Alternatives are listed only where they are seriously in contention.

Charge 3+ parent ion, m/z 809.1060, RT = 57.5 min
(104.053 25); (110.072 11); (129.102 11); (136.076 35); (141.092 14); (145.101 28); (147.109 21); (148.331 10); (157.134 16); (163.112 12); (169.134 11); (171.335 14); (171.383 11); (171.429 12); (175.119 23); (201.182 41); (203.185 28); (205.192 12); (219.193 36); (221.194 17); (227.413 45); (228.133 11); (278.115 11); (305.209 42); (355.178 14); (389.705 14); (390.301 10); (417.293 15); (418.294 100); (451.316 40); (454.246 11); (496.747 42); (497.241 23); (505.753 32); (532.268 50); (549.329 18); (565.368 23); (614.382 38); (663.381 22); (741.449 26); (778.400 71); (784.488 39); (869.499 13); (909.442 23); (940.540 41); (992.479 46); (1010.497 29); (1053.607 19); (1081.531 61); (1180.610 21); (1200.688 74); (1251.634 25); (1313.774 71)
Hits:
1) (+304.21)-LMNDMTAVALNYGIYK(+304.21): 99%
Mods: an iTRAQ 8-plex tag on the N-terminus and an iTRAQ 8-plex tag on K16
Molecular formula: C95[13C]14H177N25[15N]2O30S2
Monoisotopic mass: 2424.3006 Da
Error: -1.8 ppm
Bonds covered: 12 of 15
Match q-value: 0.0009
Measured neutral mass: 2424.296 Da
Residues the ladder does not order: L10-Y12, G13-I14
Fragment matches:
- imm(M), 104.053
- imm(Y), 136.076
- internal LN, 228.133
- internal NY, 278.115
- tag ion, 305.209
- a1, 390.301
- b1, 418.294
- y1, 451.316
- internal YGIY, 497.241
- b2, 549.329
- y2, 614.382
- b3, 663.381
- b4, 778.400
- y4, 784.488
- b5, 909.442
- b6-H2O, 992.479
- b6, 1010.497
- b7, 1081.531
- b8, 1180.610
- b9, 1251.634

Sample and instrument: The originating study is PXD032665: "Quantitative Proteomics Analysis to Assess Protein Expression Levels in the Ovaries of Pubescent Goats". The sample comes from Capra hircus. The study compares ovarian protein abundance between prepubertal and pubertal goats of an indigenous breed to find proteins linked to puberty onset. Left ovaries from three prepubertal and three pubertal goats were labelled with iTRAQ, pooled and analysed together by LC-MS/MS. Experimental condition: strain: Anhui white goat; material: ovary; itraq mix: prepubertal and pubertal ovaries. The protease here was trypsin. The measurements were made on Q Exactive HF.